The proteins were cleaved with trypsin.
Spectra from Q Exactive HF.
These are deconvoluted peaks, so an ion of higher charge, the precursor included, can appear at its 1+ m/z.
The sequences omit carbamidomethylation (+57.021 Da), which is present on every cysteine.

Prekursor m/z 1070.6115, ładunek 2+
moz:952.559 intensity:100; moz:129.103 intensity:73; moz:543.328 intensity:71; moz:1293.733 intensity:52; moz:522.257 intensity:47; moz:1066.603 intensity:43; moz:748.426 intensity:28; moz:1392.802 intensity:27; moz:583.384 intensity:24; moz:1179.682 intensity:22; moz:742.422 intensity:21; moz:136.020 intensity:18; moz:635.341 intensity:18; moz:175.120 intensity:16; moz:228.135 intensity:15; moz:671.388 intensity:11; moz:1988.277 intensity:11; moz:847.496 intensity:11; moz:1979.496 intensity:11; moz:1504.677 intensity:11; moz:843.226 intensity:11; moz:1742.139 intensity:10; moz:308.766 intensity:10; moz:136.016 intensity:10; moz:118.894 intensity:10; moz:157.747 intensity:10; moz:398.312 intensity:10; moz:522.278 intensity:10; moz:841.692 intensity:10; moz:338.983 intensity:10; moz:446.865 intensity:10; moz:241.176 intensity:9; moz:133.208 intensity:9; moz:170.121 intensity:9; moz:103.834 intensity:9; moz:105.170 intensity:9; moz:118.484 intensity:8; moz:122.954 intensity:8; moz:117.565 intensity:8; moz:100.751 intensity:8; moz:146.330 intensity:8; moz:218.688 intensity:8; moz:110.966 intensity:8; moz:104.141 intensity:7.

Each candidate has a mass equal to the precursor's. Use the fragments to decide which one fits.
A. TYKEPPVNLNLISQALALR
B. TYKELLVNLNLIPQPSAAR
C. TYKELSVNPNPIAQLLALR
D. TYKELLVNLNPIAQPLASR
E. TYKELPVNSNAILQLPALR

Which one? D, TYKELLVNLNPIAQPLASR. In terms of matched b and y ions, the counts are 3 for A, 10 for B, 3 for C, 13 for D and 3 for E.

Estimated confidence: near certain
Matched peaks: y1 (175.120) | internal NL (228.135) | b4 (522.257) | y5 (543.328) | b5 (635.341) | y6 (671.388) | y7 (742.422) | b6 (748.426) | b7 (847.496) | y9 (952.559) | y10 (1066.603) | y11 (1179.682) | y12 (1293.733) | y13 (1392.802)